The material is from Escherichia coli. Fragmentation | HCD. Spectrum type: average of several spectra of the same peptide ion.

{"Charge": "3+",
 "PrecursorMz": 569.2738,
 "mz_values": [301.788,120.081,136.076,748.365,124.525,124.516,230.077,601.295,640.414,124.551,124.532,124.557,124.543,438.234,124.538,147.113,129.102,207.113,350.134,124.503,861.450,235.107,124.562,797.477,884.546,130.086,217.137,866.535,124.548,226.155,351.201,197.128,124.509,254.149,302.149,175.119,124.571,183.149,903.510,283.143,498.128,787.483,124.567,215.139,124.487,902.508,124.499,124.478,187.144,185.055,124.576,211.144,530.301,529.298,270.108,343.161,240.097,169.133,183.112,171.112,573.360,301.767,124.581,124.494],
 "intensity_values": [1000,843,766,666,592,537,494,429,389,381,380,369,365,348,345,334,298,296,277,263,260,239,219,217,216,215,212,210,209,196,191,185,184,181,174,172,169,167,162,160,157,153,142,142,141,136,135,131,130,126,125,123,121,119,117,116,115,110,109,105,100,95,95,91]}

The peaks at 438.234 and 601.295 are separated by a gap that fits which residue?
The gap equals 163.061 and corresponds to tyrosine (Y), which has a residue mass of 163.063.

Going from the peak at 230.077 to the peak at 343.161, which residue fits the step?
The residue matching the gap of 113.084 is leucine or isoleucine (L/I), residue mass 113.084.

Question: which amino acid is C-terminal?
The residue is lysine (K).

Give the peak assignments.
| m/z | ion |
|---|---|
| 120.081 | F immonium |
| 129.102 | y1-18 |
| 130.086 | y1-17 |
| 136.076 | Y immonium |
| 147.113 | y1 |
| 230.077 | b2 |
| 343.161 | b3 |
| 351.201 | y3 |
| 438.234 | y4 |
| 601.295 | y5 |
| 748.365 | y6 |
| 861.450 | y7 |

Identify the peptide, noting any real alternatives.
DNLTGSEQIFYSGFK, 99%

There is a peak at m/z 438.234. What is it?
The ion at m/z 438.234 is y4, corresponding to the last 4 residues (SGFK), charge 1+.

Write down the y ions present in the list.
y1, y3, y4, y5, y6 and y7.